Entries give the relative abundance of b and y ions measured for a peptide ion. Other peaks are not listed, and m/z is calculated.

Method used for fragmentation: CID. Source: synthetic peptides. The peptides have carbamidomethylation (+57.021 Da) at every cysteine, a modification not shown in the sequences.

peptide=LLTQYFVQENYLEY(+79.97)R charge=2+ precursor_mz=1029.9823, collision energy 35
-----
328.223 (3) [b3]
418.149 (40) [y2]
456.282 (5) [b4]
547.191 (46) [y3]
597.745 (2) [y8(2+)]
619.345 (14) [b5]
647.279 (6) [y9(2+)]
660.275 (40) [y4]
720.813 (6) [y10(2+)]
766.413 (24) [b6]
802.345 (5) [y11(2+)]
823.339 (38) [y5]
865.482 (51) [b7]
866.374 (63) [y12(2+)]
916.898 (43) [y13(2+)]
937.382 (94) [y6]
973.440 (13) [y14(2+)]
993.540 (53) [b8]
1066.424 (42) [y7]
1122.583 (31) [b9]
1194.483 (36) [y8]
1236.626 (10) [b10]
1293.551 (85) [y9]
1399.689 (22) [b11]
1440.620 (100) [y10]
1512.773 (20) [b12]
1603.683 (45) [y11]
1641.816 (12) [b13]
1832.789 (1) [y13]
1884.846 (8) [b14]
-----

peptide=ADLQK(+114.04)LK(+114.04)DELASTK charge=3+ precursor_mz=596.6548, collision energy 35
-----
187.071 (5) [b2]
248.160 (2) [y2]
300.155 (10) [b3]
335.193 (12) [y3]
392.222 (1) [b6(2+)]
406.230 (19) [y4]
428.214 (10) [b4]
503.264 (94) [y8(2+)]
513.291 (52) [b7(2+)]
519.314 (18) [y5]
559.806 (63) [y9(2+)]
570.804 (24) [b8(2+)]
635.325 (7) [b9(2+)]
648.356 (24) [y6]
670.352 (23) [b5]
680.875 (100) [y10(2+)]
691.867 (11) [b10(2+)]
727.386 (12) [b11(2+)]
744.904 (33) [y11(2+)]
763.383 (89) [y7]
770.902 (3) [b12(2+)]
783.436 (35) [b6]
801.446 (77) [y12(2+)]
821.426 (3) [b13(2+)]
858.960 (7) [y13(2+)]
1005.521 (5) [y8]
-----

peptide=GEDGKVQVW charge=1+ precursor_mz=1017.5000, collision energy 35
-----
487.215 (9) [b5]
586.283 (31) [b6]
714.342 (16) [b7]
716.409 (9) [y6]
813.410 (100) [b8]
831.436 (8) [y7]
-----

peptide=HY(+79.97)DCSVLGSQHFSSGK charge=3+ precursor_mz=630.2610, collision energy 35
-----
204.134 (4) [y2]
248.565 (2) [b3(2+)]
263.137 (2) [y5(2+)]
291.166 (5) [y3]
328.580 (3) [b4(2+)]
331.666 (6) [y6(2+)]
372.096 (6) [b5(2+)]
378.198 (16) [y4]
381.096 (10) [b2]
395.696 (3) [y7(2+)]
421.631 (8) [b6(2+)]
439.212 (11) [y8(2+)]
467.723 (26) [y9(2+)]
478.173 (21) [b7(2+)]
496.123 (11) [b3]
506.683 (10) [b8(2+)]
524.265 (42) [y10(2+)]
525.267 (23) [y5]
550.199 (16) [b9(2+)]
573.799 (49) [y11(2+)]
614.229 (27) [b10(2+)]
617.315 (100) [y12(2+)]
656.153 (16) [b4]
662.326 (44) [y6]
682.758 (16) [b11(2+)]
697.330 (10) [y13(2+)]
743.185 (26) [b5]
754.844 (10) [y14(2+)]
756.292 (14) [b12(2+)]
790.384 (18) [y7]
799.808 (5) [b13(2+)]
842.254 (47) [b6]
843.324 (16) [b14(2+)]
871.835 (13) [b15(2+)]
876.358 (26) [y15(2+)]
877.416 (14) [y8]
934.438 (51) [y9]
955.338 (18) [b7]
1012.359 (9) [b8]
1047.522 (21) [y10]
1099.391 (4) [b9]
1146.590 (3) [y11]
1227.450 (3) [b10]
-----

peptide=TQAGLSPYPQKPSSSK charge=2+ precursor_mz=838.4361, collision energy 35
-----
301.151 (1) [b3]
321.177 (2) [y3]
408.209 (2) [y4]
471.256 (4) [b5]
505.262 (32) [y5]
558.288 (6) [b6]
559.796 (3) [y10(2+)]
603.312 (7) [y11(2+)]
633.357 (10) [y6]
655.341 (2) [b7]
659.854 (2) [y12(2+)]
688.364 (11) [y13(2+)]
723.883 (36) [y14(2+)]
761.415 (1) [y7]
765.383 (3) [b15(2+)]
787.912 (2) [y15(2+)]
818.404 (12) [b8]
858.468 (49) [y8]
1021.531 (5) [y9]
1043.516 (4) [b10]
1118.584 (100) [y10]
1171.611 (14) [b11]
1205.616 (57) [y11]
1318.700 (7) [y12]
1355.695 (2) [b13]
1375.722 (8) [y13]
1442.727 (2) [b14]
1446.759 (11) [y14]
1529.759 (2) [b15]
-----

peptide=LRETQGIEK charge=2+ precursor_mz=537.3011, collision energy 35
-----
223.634 (1) [y4(2+)]
270.192 (5) [b2]
276.155 (25) [y2]
343.185 (3) [b6(2+)]
389.239 (5) [y3]
399.235 (8) [b3]
399.727 (2) [b7(2+)]
446.261 (18) [y4]
464.248 (3) [b8(2+)]
480.759 (6) [y8(2+)]
500.283 (6) [b4]
574.320 (2) [y5]
628.341 (20) [b5]
675.367 (8) [y6]
685.363 (33) [b6]
798.447 (100) [b7]
804.410 (15) [y7]
927.489 (91) [b8]
-----

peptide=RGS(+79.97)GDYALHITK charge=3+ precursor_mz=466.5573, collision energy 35
-----
147.113 (6) [y1]
214.130 (7) [b2]
248.160 (11) [y2]
249.655 (13) [y4(2+)]
306.197 (15) [y5(2+)]
341.716 (15) [y6(2+)]
358.624 (2) [b6(2+)]
361.245 (16) [y3]
381.128 (3) [b3]
394.142 (2) [b7(2+)]
423.248 (100) [y7(2+)]
438.150 (16) [b4]
450.684 (1) [b8(2+)]
480.761 (4) [y8(2+)]
498.303 (37) [y4]
509.272 (12) [y9(2+)]
519.214 (29) [b9(2+)]
553.177 (45) [b5]
575.756 (14) [b10(2+)]
592.771 (3) [y10(2+)]
611.388 (46) [y5]
621.282 (3) [y11(2+)]
626.280 (12) [b11(2+)]
682.425 (19) [y6]
716.240 (23) [b6]
787.277 (17) [b7]
845.488 (2) [y7]
900.361 (7) [b8]
-----

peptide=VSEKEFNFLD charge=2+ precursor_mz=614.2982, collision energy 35
-----
187.108 (2) [b2]
247.129 (17) [y2]
316.150 (2) [b3]
360.682 (1) [b6(2+)]
394.197 (10) [y3]
417.703 (1) [b7(2+)]
444.245 (8) [b4]
456.727 (1) [y7(2+)]
491.237 (59) [b8(2+)]
508.240 (12) [y4]
521.248 (6) [y8(2+)]
547.779 (100) [b9(2+)]
564.764 (3) [y9(2+)]
573.288 (13) [b5]
655.309 (4) [y5]
720.356 (21) [b6]
784.351 (4) [y6]
834.399 (25) [b7]
912.446 (6) [y7]
981.468 (82) [b8]
1041.489 (8) [y8]
1094.552 (2) [b9]
1128.521 (4) [y9]
-----